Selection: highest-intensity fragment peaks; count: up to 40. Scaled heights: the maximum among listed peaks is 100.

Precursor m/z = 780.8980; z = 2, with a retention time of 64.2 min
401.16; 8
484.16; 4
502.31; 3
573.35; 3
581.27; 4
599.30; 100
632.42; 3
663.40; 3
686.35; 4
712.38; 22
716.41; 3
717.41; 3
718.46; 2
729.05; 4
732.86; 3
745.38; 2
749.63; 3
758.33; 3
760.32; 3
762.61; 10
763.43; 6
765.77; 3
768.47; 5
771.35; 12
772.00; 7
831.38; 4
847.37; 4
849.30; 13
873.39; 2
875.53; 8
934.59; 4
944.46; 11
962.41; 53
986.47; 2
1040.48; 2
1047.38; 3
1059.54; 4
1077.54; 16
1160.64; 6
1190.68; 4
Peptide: LADALDSYIPTPER
Estimated confidence: 0.99
PTMs: none | Molecular formula: C69H109N17O24 | Mass error: -1.1 ppm | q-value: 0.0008
Assigned peaks: 599.30 is y(5) or b(6), 962.41 is y(8), 712.38 is y(6), 1077.54 is y(9), 849.30 is b(8), 944.46 is b(9)-H2O or y(8)-H2O, 401.16 is y(3), 875.53 is y(7), 772.00 is parent-H2O^2, 1160.64 is b(11), 1190.68 is y(10), 831.38 is b(8)-H2O, 686.35 is b(7), 502.31 is y(4)

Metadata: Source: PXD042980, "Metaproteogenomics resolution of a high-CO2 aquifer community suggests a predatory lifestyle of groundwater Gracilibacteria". Sample details: organism: groundwater microbial community; material: filtered groundwater biomass; setting: high-CO2 cold-water geyser groundwater; extract: SDS protein extract, in-gel tryptic digest. Protein cleavage by trypsin. The mass spectrometer used was LTQ Orbitrap Elite, with CID as the fragmentation method. Fragments were measured at unit resolution, so match them within 0.5 m/z.